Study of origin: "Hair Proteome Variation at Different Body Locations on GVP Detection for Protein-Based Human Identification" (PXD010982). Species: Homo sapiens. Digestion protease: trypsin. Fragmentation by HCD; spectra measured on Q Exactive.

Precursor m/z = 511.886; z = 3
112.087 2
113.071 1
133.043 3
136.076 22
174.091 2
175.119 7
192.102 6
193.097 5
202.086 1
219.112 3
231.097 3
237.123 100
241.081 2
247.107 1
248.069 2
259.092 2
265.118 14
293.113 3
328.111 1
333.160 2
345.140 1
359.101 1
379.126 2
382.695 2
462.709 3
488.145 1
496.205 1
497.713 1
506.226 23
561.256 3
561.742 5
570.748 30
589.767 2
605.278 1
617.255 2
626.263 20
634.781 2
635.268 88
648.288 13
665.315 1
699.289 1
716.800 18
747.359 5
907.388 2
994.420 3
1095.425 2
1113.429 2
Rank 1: TYQ(+0.98)Q(+0.98)SC(+57.02)VSSC(+57.02)RR (99%)
Modifications: deamidation on Q3, deamidation on Q4, carbamidomethylation on C6 and carbamidomethylation on C10; Formula: C59H96N20O24S2; Monoisotopic mass: 1532.6348 Da; Protein match: Keratin-associated protein 11-1 (KRTAP11-1, Q8IUC1); Position in protein: 150-161; Order not fixed by the main ion series: S8-R11
Peak annotations:
175.119	y1
665.315	y5
333.160	y5++
382.695	y6++
462.709	y7++
506.226	y8++
570.748	y9++
635.268	y10++
716.800	y11++
265.118	b2
561.256	y4-NH3
648.288	y5-NH3
747.359	y6-NH3
907.388	y7-NH3
994.420	y8-NH3
497.713	y8-NH3++
561.742	y9-H2O++
626.263	y10-H2O++
247.107	b2-H2O
237.123	a2
231.097	internal Q(+0.98)Q(+0.98)-CO
248.069	internal SC(+57.02)
259.092	internal Q(+0.98)Q(+0.98)
293.113	internal YQ(+0.98)
112.087	imm. R-NH3
133.043	imm. C(cam)
136.076	imm. Y